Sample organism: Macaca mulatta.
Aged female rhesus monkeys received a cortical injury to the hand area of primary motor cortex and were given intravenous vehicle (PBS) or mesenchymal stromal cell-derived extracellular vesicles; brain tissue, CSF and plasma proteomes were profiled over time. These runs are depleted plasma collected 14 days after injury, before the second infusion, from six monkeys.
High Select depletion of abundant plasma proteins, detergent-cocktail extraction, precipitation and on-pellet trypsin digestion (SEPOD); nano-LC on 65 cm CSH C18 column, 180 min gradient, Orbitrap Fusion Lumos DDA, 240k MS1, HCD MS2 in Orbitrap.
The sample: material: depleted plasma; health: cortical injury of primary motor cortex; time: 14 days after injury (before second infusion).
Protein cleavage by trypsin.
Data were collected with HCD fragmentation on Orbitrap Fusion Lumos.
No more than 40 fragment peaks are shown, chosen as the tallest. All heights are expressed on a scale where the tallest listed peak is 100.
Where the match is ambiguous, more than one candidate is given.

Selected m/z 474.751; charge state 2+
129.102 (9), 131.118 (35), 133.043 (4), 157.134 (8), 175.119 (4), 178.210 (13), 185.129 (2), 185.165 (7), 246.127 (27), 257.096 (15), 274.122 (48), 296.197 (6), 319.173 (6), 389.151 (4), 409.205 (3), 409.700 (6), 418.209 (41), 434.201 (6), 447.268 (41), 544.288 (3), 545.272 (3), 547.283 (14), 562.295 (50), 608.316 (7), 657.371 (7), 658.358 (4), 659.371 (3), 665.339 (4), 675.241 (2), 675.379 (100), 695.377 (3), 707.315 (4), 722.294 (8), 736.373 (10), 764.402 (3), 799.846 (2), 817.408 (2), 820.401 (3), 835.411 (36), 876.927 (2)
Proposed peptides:
#1 LC(+57.02)LDGSRK (0.99)
PTMs: carbamidomethylation on C2
Calculated monoisotopic mass: 947.4859 Da
Share of listed intensity explained: 68%
Cleavages seen: 4 of 7
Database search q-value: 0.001
Neutral mass: 947.487 Da
Specificity: one end was not made by the enzyme
Order not fixed by the main ion series: G5-K8
Explained peaks: 129.10 y_1-H2O, 133.04 Imm-C(cam), 246.13 a_2, 274.12 b_2, 389.15 int. C(+57.02)LD, 409.21 y_7-H2O++, 418.21 y_7++, 447.27 y_4, 544.29 y_5-H2O, 545.27 y_5-NH3, 562.30 y_5, 657.37 y_6-H2O, 658.36 y_6-NH3, 675.38 y_6, 835.41 y_7